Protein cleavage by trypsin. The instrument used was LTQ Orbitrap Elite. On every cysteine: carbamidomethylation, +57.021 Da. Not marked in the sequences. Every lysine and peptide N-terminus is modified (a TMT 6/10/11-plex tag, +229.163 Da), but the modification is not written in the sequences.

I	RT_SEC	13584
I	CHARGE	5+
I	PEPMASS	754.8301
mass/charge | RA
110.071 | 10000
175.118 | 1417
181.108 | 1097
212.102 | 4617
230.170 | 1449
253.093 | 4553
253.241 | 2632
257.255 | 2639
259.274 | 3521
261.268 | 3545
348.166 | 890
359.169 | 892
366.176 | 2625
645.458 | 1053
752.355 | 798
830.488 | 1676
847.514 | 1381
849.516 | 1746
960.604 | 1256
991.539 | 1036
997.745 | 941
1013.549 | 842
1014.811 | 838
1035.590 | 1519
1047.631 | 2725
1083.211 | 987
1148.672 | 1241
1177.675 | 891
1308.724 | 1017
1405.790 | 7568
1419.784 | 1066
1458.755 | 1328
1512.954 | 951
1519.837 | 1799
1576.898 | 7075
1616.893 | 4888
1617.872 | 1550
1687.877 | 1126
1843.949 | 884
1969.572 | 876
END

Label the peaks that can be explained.
175.118 [y1 +R], 645.458 [y3 +IK], 847.514 [y5 +SD], 960.604 [y6 +I], 1047.631 [y7 +S], 1308.724 [y9 +NF], 1405.790 [y10 +P], 1519.837 [y11 +N], 1616.893 [y12 +P], 991.539 [y15++ +HDL], 849.516 [b3 +KFD], 1035.590 [b4 +W], 1148.672 [b5 +I], 1576.898 [b9], 830.488 [y5-NH3], 1177.675 [y8-NH3], 212.102 [int(PN)], 253.093 [int(HD)], 359.169 [int(PNF)], 366.176 [int(LHD)], 110.071 [H immonium], 230.170 [cleaved tag]

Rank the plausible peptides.
KFDWITLVDVLHDLPNPNFSISDIKR - high

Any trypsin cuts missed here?
The peptide has 2, after K1 and K25.